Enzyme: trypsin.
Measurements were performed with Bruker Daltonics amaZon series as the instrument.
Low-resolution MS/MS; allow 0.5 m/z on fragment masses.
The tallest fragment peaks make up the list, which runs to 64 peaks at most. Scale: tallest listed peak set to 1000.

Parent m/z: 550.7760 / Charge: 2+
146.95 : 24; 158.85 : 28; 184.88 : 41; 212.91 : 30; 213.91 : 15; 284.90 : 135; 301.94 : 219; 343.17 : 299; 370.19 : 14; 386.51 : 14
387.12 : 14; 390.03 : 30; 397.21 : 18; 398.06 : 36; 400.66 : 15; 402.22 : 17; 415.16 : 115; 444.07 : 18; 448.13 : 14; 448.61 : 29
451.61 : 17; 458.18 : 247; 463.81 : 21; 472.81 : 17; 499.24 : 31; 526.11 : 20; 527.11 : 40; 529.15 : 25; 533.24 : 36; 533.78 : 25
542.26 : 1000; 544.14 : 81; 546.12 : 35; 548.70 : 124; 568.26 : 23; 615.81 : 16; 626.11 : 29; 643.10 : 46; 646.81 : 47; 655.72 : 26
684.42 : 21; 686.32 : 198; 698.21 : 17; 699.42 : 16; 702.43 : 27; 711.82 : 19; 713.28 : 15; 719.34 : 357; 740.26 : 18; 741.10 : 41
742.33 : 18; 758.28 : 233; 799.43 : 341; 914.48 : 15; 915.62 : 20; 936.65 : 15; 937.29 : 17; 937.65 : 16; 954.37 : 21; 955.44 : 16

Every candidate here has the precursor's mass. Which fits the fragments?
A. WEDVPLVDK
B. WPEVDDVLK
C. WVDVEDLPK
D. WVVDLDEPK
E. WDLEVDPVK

E.

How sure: very high, 99%
Ion assignments: 799.43 y7, 343.17 y3, 458.18 y4, 758.28 b6, 301.94 b2, 686.32 y6, 415.16 b3, 544.14 b4, 146.95 y1, 954.37 b8, 526.11 b4-H2O, 955.44 b8 isotope